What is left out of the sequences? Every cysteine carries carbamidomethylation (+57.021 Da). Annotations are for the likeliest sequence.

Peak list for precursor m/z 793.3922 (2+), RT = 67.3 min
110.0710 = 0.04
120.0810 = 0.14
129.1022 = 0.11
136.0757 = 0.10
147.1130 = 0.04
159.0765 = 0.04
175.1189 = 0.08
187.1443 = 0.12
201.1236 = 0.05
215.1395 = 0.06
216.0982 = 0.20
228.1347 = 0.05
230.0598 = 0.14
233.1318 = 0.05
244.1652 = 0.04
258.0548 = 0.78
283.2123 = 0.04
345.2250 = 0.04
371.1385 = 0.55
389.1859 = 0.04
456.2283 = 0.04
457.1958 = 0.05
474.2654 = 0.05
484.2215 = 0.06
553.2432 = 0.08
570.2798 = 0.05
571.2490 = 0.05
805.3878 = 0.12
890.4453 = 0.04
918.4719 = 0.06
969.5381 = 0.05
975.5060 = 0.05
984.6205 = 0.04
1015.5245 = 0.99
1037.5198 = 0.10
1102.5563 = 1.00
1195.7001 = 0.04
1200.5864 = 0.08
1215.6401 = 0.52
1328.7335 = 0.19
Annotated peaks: 120.0810 = Imm-F; 129.1022 = y1-H2O; 136.0757 = Imm-Y; 147.1130 = y1; 159.0765 = b2; 201.1236 = y2-NH3; 890.4453 = y8; 1037.5198 = y9; 1200.5864 = y10
Candidate: SAVQYFEELETAAK
Match confidence: likely
Measured neutral mass: 1584.770 Da

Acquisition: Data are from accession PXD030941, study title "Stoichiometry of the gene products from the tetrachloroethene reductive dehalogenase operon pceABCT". The protease here was trypsin. Data acquired on Orbitrap Exploris 480.